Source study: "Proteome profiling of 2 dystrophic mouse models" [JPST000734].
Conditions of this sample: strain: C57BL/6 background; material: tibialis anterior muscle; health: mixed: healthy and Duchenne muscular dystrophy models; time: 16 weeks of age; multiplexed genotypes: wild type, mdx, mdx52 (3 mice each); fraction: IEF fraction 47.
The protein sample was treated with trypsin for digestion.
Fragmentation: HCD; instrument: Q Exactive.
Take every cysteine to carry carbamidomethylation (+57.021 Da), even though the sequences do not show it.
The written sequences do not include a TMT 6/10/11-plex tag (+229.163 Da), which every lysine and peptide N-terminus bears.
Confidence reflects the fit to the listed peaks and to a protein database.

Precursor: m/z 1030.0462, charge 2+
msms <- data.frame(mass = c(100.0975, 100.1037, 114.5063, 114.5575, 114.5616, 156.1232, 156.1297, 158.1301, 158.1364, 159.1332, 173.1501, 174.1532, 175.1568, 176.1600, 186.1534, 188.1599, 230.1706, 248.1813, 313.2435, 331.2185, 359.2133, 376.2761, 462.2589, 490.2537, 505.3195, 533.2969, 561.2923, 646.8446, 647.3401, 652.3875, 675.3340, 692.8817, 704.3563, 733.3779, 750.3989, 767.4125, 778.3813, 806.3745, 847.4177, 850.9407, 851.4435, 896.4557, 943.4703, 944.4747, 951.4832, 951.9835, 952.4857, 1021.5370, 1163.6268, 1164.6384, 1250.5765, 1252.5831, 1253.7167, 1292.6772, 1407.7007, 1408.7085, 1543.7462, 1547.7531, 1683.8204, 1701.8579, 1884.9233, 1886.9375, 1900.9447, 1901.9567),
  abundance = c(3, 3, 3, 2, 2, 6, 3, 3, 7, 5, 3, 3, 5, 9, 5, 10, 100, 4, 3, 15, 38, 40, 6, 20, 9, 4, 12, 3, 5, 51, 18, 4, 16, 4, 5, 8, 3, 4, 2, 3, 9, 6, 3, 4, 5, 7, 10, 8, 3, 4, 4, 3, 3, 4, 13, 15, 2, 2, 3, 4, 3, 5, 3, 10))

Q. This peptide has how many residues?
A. 11 residues long.

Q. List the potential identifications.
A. EMANMKEDFEK
Estimated probability: 0.99
Lower-ranked matches: nothing close

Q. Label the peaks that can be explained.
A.
mz,ion
230.1706,tag ion
331.2185,a1+
359.2133,b1+
376.2761,y1+
462.2589,a2+
490.2537,b2+
505.3195,y2+
533.2969,a3+
561.2923,b3+
646.8446,b7++
647.3401,a4+
652.3875,y3+
675.3340,b4+
692.8817,y7++
704.3563,b8++
733.3779,int. MKED
767.4125,y4+
778.3813,a5+
806.3745,b5+
850.9407,y10++
896.4557,y5+
1021.5370,precursor-NH3++
1163.6268,b6+
1253.7167,y6+
1292.6772,b7+
1407.7007,b8+
1408.7085,b8+ 13C
1683.8204,b10+

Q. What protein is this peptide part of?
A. Myosin-4 (Myh4, Q5SX39), residues 852 to 862.

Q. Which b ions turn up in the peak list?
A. b1, b2, b3, b4, b5, b6, b7, b8 and b10.

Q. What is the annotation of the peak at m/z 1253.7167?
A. The ion y6+ gives the peak at m/z 1253.7167; it corresponds to the last 6 residues (KEDFEK), charge 1+.